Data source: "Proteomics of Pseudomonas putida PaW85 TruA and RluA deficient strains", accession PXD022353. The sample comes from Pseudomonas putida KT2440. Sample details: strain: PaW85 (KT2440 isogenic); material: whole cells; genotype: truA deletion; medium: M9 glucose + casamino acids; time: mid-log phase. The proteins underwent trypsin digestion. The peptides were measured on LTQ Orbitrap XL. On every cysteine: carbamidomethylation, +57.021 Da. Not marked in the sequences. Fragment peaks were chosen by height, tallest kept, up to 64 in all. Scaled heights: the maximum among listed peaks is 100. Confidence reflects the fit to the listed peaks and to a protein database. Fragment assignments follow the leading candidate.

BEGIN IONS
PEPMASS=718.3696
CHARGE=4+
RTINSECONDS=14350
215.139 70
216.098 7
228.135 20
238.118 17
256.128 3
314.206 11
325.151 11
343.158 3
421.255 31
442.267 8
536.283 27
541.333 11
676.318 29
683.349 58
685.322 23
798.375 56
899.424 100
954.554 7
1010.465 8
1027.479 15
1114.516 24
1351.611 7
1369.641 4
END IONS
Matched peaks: 215.139 b2 | 216.098 internal-SQ | 228.135 internal-VQ | 238.118 internal-PSA-H2O | 256.128 internal-PSA | 314.206 b3 | 343.158 internal-PSAS | 421.255 y3 | 442.267 b4 | 536.283 y4 | 541.333 b5 | 676.318 y12-H2O 2+ | 683.349 y5 | 685.322 y12 2+ | 798.375 y6 | 899.424 y7 | 954.554 b9 | 1010.465 y8-NH3 | 1027.479 y8 | 1114.516 y9 | 1351.611 y12-H2O | 1369.641 y12
What it could be:
1) TLVQVGVKEIEASFPSASQTDFDFVR: 99%
Modified residues: none | Molecular formula: C129H200N32O42 | Monoisotopic mass: 2869.4498 Da | Precursor mass error: -0.2 ppm | Explained intensity: 98% | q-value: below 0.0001 | From protein: 2-isopropylmalate synthase (leuA, Q88P28) | Residues: 62-87 | Neutral mass: 2869.449 Da | Order not shown by the fragments: T1-L2, G6-E9, I10-F14, P15-A17, F24-R26